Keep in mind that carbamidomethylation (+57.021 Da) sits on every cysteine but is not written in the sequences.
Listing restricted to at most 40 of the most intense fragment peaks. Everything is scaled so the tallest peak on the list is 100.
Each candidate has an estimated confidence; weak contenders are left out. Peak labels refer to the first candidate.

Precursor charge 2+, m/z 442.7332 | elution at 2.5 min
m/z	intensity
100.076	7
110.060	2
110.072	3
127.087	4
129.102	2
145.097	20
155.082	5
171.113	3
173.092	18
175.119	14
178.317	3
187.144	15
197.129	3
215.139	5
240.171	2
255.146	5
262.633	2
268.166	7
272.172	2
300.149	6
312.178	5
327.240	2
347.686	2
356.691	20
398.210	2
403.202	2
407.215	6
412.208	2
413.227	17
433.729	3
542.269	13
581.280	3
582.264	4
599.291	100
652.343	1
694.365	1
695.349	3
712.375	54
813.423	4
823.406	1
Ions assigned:
110.072: imm. H
145.097: a2
155.082: b2-H2O
171.113: int. LG
173.092: b2
175.119: y1
187.144: int. TL-CO
197.129: int. TL-H2O
215.139: int. TL
262.633: y4-H2O^2
268.166: b3-H2O
300.149: y5^2
312.178: y2
347.686: y6-H2O^2
356.691: y6^2
398.210: y7-H2O^2
407.215: y7^2
413.227: y3
433.729: precursor-H2O^2
542.269: y4
581.280: y5-H2O
582.264: y5-NH3
599.291: y5
694.365: y6-H2O
695.349: y6-NH3
712.375: y6
813.423: y7
Putative peptide: ATLGETHR (confident, 99%)
Molecular formula: C36H61N13O13 | Calculated mass: 883.4512 Da

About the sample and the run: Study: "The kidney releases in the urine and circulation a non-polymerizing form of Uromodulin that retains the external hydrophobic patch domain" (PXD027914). The sample derives from Homo sapiens. Sample conditions: method: Orbitrap Fusion Lumos, trypsin digest, EThcD. Digestion protease: trypsin. Note that fragmentation was by HCD.